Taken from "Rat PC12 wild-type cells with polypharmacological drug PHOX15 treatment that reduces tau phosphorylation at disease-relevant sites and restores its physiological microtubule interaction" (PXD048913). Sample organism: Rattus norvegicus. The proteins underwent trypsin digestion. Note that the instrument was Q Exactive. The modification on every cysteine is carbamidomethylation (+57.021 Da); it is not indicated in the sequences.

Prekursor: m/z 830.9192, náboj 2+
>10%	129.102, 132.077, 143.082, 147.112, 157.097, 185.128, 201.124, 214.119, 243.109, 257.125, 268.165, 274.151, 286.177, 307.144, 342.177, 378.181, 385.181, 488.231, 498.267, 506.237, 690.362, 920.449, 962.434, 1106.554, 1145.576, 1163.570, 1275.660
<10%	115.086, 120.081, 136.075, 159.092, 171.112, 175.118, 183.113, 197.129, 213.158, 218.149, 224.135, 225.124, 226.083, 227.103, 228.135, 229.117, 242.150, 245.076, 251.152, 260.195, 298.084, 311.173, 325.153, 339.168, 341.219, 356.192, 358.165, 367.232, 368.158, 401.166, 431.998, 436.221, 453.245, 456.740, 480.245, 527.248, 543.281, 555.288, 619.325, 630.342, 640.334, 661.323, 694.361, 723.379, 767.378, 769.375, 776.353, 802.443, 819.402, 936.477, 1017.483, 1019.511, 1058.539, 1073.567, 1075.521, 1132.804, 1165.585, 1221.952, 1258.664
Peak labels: 147.11 -> y(1); 307.14 -> y(2); 378.18 -> y(3); 506.24 -> y(4); 619.33 -> y(5); 690.36 -> y(6); 819.40 -> y(7); 920.45 -> y(8); 1019.51 -> y(9); 1106.55 -> y(10); 1163.57 -> y(11); 143.08 -> b(1); 257.13 -> b(2); 385.18 -> b(3); 498.27 -> b(4); 555.29 -> b(5); 129.10 -> y(1)-H2O; 488.23 -> y(4)-H2O; 1145.58 -> y(11)-H2O; 1258.66 -> y(12)-H2O; 368.16 -> b(3)-NH3; 723.38 -> b(7)-H2O; 115.09 -> a(1); 171.11 -> internal IG; 183.11 -> internal VT-H2O; 185.13 -> internal AI; 201.12 -> internal VT; 242.15 -> internal QI; 243.11 -> internal NQ; 356.19 -> internal NQI
Matches:
1) (+43.01)-VNQIGSVTEAIQACK 90%
Modifications: carbamylation on the N-terminus; Calculated mass: 1659.8250 Da; Precursor mass error: -0.7 ppm; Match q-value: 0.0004; Source protein: Gamma-enolase (Eno2, P07323); Location: 344-358; Order taken from the database: none